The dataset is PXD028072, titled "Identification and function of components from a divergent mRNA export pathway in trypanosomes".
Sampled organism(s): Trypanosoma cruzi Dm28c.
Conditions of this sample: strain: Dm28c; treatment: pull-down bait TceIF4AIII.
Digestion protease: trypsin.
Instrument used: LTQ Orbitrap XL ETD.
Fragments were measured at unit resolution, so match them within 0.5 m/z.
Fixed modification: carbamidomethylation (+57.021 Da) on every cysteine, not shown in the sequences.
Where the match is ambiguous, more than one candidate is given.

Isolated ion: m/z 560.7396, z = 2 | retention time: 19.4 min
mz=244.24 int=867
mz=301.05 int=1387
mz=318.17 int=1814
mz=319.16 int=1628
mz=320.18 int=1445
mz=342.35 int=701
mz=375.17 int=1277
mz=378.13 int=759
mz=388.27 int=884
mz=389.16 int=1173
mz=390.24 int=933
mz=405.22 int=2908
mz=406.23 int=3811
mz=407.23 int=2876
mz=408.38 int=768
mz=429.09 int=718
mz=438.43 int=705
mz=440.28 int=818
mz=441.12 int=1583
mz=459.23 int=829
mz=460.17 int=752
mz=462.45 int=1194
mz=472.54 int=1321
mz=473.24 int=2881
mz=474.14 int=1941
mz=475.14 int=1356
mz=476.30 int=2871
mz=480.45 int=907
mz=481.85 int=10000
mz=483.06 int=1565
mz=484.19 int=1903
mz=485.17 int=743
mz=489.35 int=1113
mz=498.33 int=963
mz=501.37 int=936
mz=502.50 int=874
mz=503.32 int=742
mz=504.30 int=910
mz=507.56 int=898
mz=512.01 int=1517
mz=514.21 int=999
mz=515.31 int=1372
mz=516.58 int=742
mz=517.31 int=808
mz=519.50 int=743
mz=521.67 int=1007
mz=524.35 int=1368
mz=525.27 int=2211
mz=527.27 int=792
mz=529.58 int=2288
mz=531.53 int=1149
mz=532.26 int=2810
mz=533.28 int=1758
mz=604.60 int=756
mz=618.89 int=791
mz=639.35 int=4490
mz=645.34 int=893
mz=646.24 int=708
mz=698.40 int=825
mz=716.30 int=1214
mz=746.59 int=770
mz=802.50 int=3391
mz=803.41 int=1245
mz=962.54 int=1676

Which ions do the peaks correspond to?
- y_3, 318.17
- y_4, 405.22
- y_5, 476.30
- y_6, 639.35
- y_7, 802.50
- y_8, 962.54
- y_8++, 481.85
- y_9++, 532.26
- b_3, 319.16
- b_5, 645.34
- b_6, 716.30
- y_4-NH3, 388.27
- y_5-NH3, 459.23
- b_3-H2O, 301.05
- b_6-H2O, 698.40

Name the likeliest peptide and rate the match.
GTCYYASGNK
Probability correct: 99%
Runners-up: n/a

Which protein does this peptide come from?
MORN repeat-containing protein 1 (C3747_104g109, A0A2V2WEZ8), residues 62 to 71 (other genes whose proteins hold it: 1).

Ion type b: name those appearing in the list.
b3, b5 and b6.

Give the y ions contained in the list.
y3, y4, y5, y6, y7, y8 and y9.

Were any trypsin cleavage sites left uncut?
The peptide contains none.